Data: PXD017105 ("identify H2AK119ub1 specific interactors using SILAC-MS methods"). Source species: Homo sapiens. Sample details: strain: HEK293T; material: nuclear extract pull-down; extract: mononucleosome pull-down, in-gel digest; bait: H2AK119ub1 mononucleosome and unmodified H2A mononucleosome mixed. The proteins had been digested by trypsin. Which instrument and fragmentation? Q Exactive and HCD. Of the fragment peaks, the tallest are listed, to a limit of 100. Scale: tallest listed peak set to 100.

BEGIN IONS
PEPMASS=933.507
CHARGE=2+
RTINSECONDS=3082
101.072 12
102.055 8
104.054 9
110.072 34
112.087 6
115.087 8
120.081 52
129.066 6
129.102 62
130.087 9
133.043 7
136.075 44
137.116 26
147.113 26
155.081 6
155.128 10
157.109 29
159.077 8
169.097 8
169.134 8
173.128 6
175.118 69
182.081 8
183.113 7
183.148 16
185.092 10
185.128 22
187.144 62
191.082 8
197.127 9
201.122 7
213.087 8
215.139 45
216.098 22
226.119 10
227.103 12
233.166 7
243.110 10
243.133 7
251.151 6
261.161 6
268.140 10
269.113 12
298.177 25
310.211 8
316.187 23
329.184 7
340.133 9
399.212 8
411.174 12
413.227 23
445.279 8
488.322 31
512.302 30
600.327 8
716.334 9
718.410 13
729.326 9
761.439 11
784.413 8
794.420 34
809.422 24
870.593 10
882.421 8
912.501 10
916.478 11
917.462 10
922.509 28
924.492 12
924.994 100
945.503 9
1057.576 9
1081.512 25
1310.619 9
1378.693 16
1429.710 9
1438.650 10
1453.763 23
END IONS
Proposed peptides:
1. RQQPGIELPETELSLR [good, 90%]
Bonds covered: 6 of 15; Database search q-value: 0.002; Taxon: Homo sapiens; Observed mass: 1864.999 Da; Order taken from the database: R1-Q3, P4-E7, P9-E10, T11-E12, L13-L15
Ion assignments:
175.118 → y(1)
488.322 → y(4)
718.410 → y(6)
1057.576 → y(9)
1453.763 → y(13)
413.227 → b(3)
809.422 → b(7)
922.509 → b(8)
1378.693 → b(12)
157.109 → y(1)-H2O
600.327 → y(5)-NH3
268.140 → b(2)-NH3
924.492 → parent-H2O^2
924.994 → parent-NH3^2
101.072 → imm. Q
102.055 → imm. E
112.087 → imm. R-NH3